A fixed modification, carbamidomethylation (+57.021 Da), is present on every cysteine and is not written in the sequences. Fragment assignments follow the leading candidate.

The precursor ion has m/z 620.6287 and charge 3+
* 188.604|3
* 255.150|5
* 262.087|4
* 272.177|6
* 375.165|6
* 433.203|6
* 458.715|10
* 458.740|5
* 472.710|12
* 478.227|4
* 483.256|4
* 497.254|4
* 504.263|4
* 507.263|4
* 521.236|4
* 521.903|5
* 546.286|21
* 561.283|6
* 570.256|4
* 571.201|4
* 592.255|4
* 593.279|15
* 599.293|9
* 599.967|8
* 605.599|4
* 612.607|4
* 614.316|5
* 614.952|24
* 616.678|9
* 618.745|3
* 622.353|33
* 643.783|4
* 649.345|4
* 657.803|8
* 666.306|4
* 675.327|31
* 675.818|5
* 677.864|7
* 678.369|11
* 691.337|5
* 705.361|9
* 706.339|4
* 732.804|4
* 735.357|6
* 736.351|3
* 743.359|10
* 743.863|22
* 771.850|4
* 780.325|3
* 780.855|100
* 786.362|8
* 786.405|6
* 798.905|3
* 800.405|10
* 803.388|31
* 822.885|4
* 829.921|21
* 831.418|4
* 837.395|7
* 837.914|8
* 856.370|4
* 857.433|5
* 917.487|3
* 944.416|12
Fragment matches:
675.33 → y5
803.39 → y6
614.95 → prec-NH3 3+
546.29 → y4
593.28 → b9 2+
944.42 → b7
472.71 → b7 2+
743.36 → y11 2+
786.36 → y6-NH3
657.80 → b10 2+
433.20 → y3
375.17 → b3
458.74 → y7 2+
262.09 → b2
570.26 → int. YKDY
Rank 1: M[+15.9949]NIYKDYIQEIEER (almost certain, 99%)
PTMs: oxidation on M1; Elemental formula: C81H126N20O28S; Mass error: -6.9 ppm; Intensity explained: 32%; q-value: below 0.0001; Residues the ladder does not order: M1-N2, Y4-Y7, E12-R14

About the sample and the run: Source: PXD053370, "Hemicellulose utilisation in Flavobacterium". The sample was prepared from Flavobacterium sp. F52. The protease used was trypsin. Run on Orbitrap Fusion.